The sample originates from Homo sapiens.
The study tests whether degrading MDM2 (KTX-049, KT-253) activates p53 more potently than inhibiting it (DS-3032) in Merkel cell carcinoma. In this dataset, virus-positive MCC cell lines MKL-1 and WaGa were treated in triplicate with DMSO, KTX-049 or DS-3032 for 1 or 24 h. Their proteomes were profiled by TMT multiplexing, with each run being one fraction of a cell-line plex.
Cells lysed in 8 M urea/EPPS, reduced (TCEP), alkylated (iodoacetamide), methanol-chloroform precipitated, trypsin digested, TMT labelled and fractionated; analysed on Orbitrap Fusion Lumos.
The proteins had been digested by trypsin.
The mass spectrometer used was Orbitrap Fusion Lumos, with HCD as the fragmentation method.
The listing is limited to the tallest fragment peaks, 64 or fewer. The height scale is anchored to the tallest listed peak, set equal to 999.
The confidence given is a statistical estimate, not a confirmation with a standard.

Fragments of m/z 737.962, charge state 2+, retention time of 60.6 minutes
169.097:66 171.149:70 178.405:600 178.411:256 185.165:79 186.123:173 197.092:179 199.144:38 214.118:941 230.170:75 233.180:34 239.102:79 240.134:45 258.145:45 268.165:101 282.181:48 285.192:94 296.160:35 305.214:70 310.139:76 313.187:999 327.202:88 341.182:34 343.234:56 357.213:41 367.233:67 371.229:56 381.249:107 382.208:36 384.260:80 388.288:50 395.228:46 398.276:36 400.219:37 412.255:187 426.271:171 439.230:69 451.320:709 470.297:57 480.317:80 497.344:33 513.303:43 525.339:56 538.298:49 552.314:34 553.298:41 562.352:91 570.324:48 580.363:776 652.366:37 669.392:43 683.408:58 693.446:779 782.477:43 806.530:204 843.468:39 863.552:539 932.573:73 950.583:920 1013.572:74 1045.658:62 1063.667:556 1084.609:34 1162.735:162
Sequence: VNVVLSGLLEK(tmtpro) (0.99)
Mods: a TMTpro tag on K11
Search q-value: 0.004
Source protein: LON peptidase N-terminal domain and RING finger protein 2 (LONRF2, Q1L5Z9)
Location: 179-189
Organism: Homo sapiens
Order not fixed by the main ion series: V1-N2
What each peak is: 451.320: y1, 580.363: y2, 693.446: y3, 806.530: y4, 863.552: y5, 950.583: y6, 1063.667: y7, 1162.735: y8, 214.118: b2, 313.187: b3, 412.255: b4, 525.339: b5, 669.392: b7, 782.477: b8, 562.352: y2-H2O, 932.573: y6-H2O, 1045.658: y7-H2O, 197.092: b2-NH3, 296.160: b3-NH3, 395.228: b4-NH3, 652.366: b7-NH3, 186.123: a2, 285.192: a3, 384.260: a4, 497.344: a5, 171.149: internal VV-CO, 199.144: internal VV, 240.134: internal LSG-H2O, 258.145: internal LSG, 357.213: internal VLSG, 371.229: internal LSGL, 426.271: internal NVVL, 305.214: intact tag